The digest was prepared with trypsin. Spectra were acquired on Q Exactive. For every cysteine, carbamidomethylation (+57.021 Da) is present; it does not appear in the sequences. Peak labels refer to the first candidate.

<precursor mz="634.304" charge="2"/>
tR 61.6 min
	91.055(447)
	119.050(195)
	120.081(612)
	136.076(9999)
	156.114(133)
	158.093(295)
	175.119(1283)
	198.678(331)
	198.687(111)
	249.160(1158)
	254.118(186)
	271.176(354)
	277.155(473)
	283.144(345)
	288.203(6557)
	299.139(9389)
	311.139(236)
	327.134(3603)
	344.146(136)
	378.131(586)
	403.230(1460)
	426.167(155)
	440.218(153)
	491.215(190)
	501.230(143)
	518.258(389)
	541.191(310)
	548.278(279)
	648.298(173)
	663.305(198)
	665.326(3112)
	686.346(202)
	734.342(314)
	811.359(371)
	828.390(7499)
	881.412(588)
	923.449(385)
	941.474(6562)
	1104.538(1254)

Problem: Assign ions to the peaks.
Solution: 175.119: y1, 288.203: y2, 403.230: y3, 518.258: y4, 665.326: y5, 828.390: y6, 941.474: y7, 1104.538: y8, 327.134: b2, 440.218: b3, 158.093: y1-NH3, 271.176: y2-NH3, 501.230: y4-NH3, 648.298: y5-NH3, 811.359: y6-NH3, 299.139: a2, 249.160: int. YI-CO, 277.155: int. YI, 283.144: int. YF-CO, 311.139: int. YF, 344.146: int. DDL, 378.131: int. FDD, 426.167: int. YFD, 491.215: int. FDDL, 541.191: int. YFDD, 120.081: Imm-F, 136.076: Imm-Y

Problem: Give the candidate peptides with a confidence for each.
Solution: YYIYFDDLR
Reliability: confident
Close rivals: none
Further peaks fit a co-eluting peptide: APADTPLQEVFADSQASR (3+), giving 548.278: y5, 663.305: y6, 734.342: y7, 881.412: y8, 923.449: b9